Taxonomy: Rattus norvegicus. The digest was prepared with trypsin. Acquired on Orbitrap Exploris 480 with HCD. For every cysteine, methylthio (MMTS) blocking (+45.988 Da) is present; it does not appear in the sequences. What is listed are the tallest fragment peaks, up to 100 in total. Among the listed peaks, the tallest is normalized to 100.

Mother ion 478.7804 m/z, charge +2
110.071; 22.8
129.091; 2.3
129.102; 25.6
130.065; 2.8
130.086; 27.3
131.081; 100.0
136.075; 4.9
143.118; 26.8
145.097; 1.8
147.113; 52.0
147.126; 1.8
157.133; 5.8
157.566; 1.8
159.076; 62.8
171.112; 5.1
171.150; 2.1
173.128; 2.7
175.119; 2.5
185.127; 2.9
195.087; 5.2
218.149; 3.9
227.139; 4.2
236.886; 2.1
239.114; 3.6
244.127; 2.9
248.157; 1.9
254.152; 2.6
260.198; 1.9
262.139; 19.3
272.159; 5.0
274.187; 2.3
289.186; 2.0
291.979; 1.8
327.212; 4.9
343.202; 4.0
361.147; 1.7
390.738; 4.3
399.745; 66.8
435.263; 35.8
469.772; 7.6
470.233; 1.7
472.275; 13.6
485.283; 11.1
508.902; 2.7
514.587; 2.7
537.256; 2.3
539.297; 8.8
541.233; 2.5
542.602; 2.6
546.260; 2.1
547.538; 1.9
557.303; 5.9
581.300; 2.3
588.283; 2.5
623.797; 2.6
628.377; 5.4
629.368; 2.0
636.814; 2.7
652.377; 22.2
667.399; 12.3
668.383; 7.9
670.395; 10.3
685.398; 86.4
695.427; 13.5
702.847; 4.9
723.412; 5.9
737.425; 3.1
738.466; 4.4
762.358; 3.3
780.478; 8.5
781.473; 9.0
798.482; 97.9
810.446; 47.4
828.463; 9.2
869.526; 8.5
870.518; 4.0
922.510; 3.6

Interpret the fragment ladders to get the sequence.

The precursor has m/z 478.7804 and charge 2+, which gives a neutral mass of 955.546 Da.

The y series goes from the C-terminus, and its starting value is water plus a proton (19.018):
y1 147.113: +128.095 = K
y2 262.139: +115.026 = D
y4 472.275: +210.136 = a gap, perhaps L/I + P
y5 628.377: +156.102 = R
y6 685.398: +57.021 = G
y7 798.482: +113.084 = L/I
y8 869.526: +71.044 = A
From the last y ion to the whole peptide (MH+): 87.03 = S

b ladder, read from the N-terminal end, beginning with a proton (1.007):
b2 159.076: +158.069 = a gap, perhaps A + S, or G + T
b3 272.159: +113.083 = L/I
b5 485.283: +213.124 = a gap, perhaps G + R, or N + V
b? 810.446: +325.163 = a gap, left open
The last b ion falls 128.10 short of MH+ minus water, which corresponds to K

The steps fix SALGR[gap 210.136]DK, where a mass stands for residues that they leave open. L stands for leucine or isoleucine, which have the same mass.

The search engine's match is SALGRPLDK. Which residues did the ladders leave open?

The gap of 210.136 is PL, calculated 210.137.
Whole peptide: calculated 955.545 Da, measured 955.546.

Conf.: almost certain, 99%
Peaks accounted for:
m/z 129.10: y_1-18
m/z 130.09: y_1-17
m/z 131.08: a_2
m/z 143.12: int. LG-28
m/z 147.11: y_1
m/z 157.13: int. AL-28
m/z 159.08: b_2
m/z 171.11: int. LG
m/z 185.13: int. AL
m/z 244.13: y_2-18
m/z 254.15: b_3-18
m/z 262.14: y_2
m/z 272.16: b_3
m/z 327.21: int. LGR
m/z 343.20: y_6(2+)
m/z 390.74: y_7-18(2+)
m/z 399.75: y_7(2+)
m/z 435.26: y_8(2+)
m/z 469.77: precursor-18(2+)
m/z 472.28: y_4
m/z 485.28: b_5
m/z 628.38: y_5
m/z 685.40: y_6
m/z 780.48: y_7-18
m/z 798.48: y_7
m/z 810.45: b_8
m/z 869.53: y_8